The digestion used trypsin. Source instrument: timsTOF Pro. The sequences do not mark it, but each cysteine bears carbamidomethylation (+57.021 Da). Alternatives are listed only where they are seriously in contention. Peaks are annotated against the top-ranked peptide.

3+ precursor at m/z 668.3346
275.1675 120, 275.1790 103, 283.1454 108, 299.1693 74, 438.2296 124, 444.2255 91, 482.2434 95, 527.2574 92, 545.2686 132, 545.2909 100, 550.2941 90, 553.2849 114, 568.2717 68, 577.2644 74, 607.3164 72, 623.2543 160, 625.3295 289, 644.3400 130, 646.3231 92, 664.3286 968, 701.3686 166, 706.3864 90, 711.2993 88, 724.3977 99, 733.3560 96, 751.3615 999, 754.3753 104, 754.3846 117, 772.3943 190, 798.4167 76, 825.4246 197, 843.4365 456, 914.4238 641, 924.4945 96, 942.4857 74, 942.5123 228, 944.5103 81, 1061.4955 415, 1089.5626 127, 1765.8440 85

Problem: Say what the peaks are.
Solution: 751.36 is y7, 664.33 is y6, 914.42 is y8, 843.44 is b10, 1061.50 is y9, 942.51 is b11, 825.42 is b10-H2O, 772.39 is b9, 701.37 is b8, 545.27 is b6, 644.34 is b7, 1089.56 is b12, 438.23 is y4, 275.17 is y3, 754.38 is b9-H2O, 733.36 is y7-H2O, 924.49 is b11-H2O, 527.26 is b6-H2O, 646.32 is y6-H2O, 444.23 is b5, 299.17 is int. VGAA

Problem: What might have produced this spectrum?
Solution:
1. AFGPATVGAAVFYSPEYAGK, probability 99%

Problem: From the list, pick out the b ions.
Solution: b5, b6, b7, b8, b9, b10, b11 and b12.

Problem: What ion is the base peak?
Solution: The m/z 751.3615 peak is y7, meaning the last 7 residues (SPEYAGK), charge 1+.

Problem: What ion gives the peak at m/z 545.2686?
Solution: m/z 545.2686 is identified as b6, representing the first 6 residues (AFGPAT), charge 1+.